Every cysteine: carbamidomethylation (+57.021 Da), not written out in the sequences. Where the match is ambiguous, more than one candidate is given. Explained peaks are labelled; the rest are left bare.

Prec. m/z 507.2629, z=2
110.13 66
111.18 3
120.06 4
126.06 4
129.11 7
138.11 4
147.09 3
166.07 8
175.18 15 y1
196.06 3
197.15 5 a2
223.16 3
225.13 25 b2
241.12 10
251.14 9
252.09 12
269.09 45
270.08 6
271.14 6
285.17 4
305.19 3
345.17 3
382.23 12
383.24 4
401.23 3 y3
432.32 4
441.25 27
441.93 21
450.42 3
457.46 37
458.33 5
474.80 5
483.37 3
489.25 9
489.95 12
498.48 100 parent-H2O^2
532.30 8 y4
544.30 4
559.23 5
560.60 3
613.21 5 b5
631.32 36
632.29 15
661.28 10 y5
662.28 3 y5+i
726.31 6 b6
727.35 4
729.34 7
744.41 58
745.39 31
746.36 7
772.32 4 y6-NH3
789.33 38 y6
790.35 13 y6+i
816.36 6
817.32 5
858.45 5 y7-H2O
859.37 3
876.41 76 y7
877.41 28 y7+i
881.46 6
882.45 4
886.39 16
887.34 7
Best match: HSQEMILR
Confidence: 99%
Alternative assignments: none
Modified residues: none; Monoisotopic mass: 1012.5124 Da; Precursor mass error: -1.1 ppm; Share of listed intensity explained: 38%; Bond coverage: 7 of 7; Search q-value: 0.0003; Source protein: E3 ubiquitin-protein ligase RNF213 (Rnf213, E9Q555); Location: 2491-2498

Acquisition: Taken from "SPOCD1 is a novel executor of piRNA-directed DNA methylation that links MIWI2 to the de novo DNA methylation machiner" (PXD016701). Organism of origin: Mus musculus. The study asks how the piRNA-guided protein MIWI2 directs de novo DNA methylation of young transposable elements in male foetal germ cells. Anti-HA affinity purifications from foetal testes of mice carrying HA-tagged SPOCD1 were compared with the same purification from wild-type testes to find SPOCD1-associated proteins, with lysates treated with benzonase. Recorded for this sample: material: foetal testis; time: embryonic day 16.5; genotype: Spocd1 HA-tagged (Spocd1HA/+); treatment: benzonase; extract: anti-HA immunoprecipitation. Digestion of the proteins employed trypsin. Recorded with HCD fragmentation (instrument: Orbitrap Fusion Lumos). Fragment tolerance: 0.5 m/z.